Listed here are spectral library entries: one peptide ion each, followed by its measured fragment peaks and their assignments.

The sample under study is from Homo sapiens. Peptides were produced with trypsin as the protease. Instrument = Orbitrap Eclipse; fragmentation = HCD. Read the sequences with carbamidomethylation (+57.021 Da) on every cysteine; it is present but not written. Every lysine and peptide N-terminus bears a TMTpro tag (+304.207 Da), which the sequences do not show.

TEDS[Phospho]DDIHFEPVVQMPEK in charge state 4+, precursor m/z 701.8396
110.071 231 imm H
120.080 37 imm F
167.081 38
169.133 91 int PV-CO
181.612 51
197.128 71 int PV
199.107 109 int EP-CO
227.102 64 int EP
228.134 77 int VQ
230.170 62
285.134 72 int HF
296.196 40 int PVV
305.214 73 whole tag
339.211 568 y3++
388.287 42
396.166 73 int HFE-H2O
404.731 37 y4++
414.176 62 int HFE
424.254 42 int PVVQ
451.319 496 y1+
475.206 38
527.260 44 int IHFE
535.304 36 b2+
562.351 62 y2-H2O+
580.362 367 y2+
586.280 97
591.272 37
600.278 448 b8-H3PO4++
635.268 85
649.266 363 b8++
650.331 74 b3+
659.814 55
673.812 179 b9-H3PO4++
676.412 52
677.414 999 y3+
708.803 56
719.351 36 b4-H3PO4+
722.800 189 b9++
724.335 75
729.327 61
738.332 670 b10-H3PO4++
747.338 52
773.323 78
778.315 53 b10-H2O++
786.859 229 b11-H3PO4++
787.321 639 b10++
808.454 111 y4+
822.395 63
834.378 46 b5-H3PO4+
835.847 184 b11++
836.393 178 b12-H3PO4++
871.383 82
885.380 231 b12++
885.930 38 b13-H3PO4++
934.915 56 b13++
949.404 288 b6-H3PO4+
949.956 45 b14-H3PO4++
967.415 44
1034.493 37
1047.380 154 b6+
1062.487 342 b7-H3PO4+
1160.463 168 b7+
1199.546 68 b8-H3PO4+
1475.656 43 b10-H3PO4+
Probability correct: 99%